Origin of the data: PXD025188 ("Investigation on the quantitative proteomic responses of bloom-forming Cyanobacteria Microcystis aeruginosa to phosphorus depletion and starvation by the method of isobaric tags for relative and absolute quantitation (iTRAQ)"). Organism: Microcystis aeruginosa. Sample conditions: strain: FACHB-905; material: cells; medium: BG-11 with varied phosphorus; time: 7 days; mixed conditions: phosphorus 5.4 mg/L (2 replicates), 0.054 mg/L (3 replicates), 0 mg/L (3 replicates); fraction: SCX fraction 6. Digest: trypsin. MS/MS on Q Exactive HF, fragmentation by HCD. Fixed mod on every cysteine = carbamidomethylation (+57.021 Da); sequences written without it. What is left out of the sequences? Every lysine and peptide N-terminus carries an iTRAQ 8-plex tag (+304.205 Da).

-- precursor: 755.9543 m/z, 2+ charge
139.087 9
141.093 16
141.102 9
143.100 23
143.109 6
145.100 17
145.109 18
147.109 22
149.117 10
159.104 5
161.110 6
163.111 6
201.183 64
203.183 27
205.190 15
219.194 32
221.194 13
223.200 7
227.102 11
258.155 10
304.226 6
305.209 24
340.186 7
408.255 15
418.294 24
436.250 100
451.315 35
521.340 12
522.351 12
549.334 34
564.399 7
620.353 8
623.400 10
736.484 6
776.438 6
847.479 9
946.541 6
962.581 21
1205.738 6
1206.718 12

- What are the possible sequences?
  MIPEITAK
Certainty: 99%

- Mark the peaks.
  {"451.315": "y1", "522.351": "y2", "623.400": "y3", "736.484": "y4", "962.581": "y6", "436.250": "b1", "549.334": "b2", "408.255": "a1", "521.340": "a2", "340.186": "internal-IPE", "305.209": "intact tag"}

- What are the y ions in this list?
  y1, y2, y3, y4 and y6.